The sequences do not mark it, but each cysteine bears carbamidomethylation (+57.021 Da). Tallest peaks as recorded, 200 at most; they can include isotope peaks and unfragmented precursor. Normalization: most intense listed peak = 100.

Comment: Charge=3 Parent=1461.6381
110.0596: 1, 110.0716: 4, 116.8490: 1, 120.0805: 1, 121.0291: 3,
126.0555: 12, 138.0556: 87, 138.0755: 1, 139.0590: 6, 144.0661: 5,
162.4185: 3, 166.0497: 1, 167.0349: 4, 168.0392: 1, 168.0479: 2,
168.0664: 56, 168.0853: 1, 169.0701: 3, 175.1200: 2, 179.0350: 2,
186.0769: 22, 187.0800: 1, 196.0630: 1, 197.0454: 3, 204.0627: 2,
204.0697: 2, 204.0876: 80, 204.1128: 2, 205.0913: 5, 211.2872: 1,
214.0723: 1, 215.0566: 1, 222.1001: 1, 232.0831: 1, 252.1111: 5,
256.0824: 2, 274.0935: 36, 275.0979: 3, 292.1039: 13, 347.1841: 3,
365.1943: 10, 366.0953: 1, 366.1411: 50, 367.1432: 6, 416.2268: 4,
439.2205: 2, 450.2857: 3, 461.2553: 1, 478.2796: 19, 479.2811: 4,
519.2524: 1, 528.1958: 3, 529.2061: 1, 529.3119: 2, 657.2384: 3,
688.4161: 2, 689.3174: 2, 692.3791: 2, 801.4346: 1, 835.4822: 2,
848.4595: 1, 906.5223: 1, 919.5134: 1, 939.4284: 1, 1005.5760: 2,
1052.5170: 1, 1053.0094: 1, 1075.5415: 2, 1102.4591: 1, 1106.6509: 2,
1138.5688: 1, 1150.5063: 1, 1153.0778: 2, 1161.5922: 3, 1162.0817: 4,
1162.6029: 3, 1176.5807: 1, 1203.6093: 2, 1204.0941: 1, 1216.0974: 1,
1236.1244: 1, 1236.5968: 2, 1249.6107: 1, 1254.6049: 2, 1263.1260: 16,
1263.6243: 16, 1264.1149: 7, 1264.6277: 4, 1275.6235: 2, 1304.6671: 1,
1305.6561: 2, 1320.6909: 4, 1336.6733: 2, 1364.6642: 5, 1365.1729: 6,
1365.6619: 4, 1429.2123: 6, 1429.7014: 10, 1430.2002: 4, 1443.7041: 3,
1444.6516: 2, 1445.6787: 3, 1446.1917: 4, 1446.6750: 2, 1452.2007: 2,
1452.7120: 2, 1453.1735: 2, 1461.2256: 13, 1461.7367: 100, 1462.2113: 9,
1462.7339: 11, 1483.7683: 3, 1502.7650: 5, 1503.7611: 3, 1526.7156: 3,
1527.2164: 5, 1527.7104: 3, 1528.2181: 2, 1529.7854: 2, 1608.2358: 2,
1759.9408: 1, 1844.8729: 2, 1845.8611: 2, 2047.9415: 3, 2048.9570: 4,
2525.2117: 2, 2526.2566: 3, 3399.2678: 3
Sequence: HNIIPIFAVTNYSYSYYEK carrying about 2061 Da of N-glycan of unsettled composition
Conf.: 90%
Assigned peaks: 110.0716 [Imm-H], 120.0805 [Imm-F], 138.0556 [HexNAc fragment], 139.0590 [HexNAc fragment isotope], 144.0661 [HexNAc fragment], 168.0664 [HexNAc-2H2O], 169.0701 [HexNAc-2H2O isotope], 186.0769 [HexNAc-H2O], 187.0800 [HexNAc-H2O isotope], 204.0876 [HexNAc], 205.0913 [HexNAc isotope], 252.1111 [b2], 347.1841 [b3-H2O], 365.1943 [b3], 366.1411 [HexHexNAc], 367.1432 [HexHexNAc isotope], 439.2205 [y3], 450.2857 [a4], 461.2553 [b4-NH3], 478.2796 [b4], 479.2811 [b4 isotope], 528.1958 [Hex2HexNAc], 688.4161 [b6], 689.3174 [y5], 692.3791 [b12²⁺], 835.4822 [b7], 906.5223 [b8], 1005.5760 [b9], 1102.4591 [y8], 1106.6509 [b10], 1161.5922 [Y0²⁺], 1263.1260 [Y1²⁺], 1263.6243 [Y1²⁺ isotope], 1264.1149 [Y1²⁺ 2nd isotope], 1364.6642 [Y2²⁺], 1365.1729 [Y2²⁺ isotope], 1445.6787 [Y3²⁺], 1446.1917 [Y3²⁺ isotope], 1526.7156 [Y4²⁺], 1527.2164 [Y4²⁺ isotope], 1527.7104 [Y4²⁺ 2nd isotope], 1528.2181 [Y4²⁺ 3rd isotope], 1844.8729 [y15], 1845.8611 [y15 isotope], 2525.2117 [Y1]

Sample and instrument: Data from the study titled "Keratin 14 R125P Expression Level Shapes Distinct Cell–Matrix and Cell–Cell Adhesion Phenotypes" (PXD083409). Sample species: Homo sapiens. Experimental condition: material: integrin adhesion complexes from keratinocytes; time: 72 h culture; extract: DTBP-crosslinked integrin adhesion complex isolation, in-gel trypsin digestion. The sample was digested using trypsin. Instrument for these spectra: Q Exactive HF.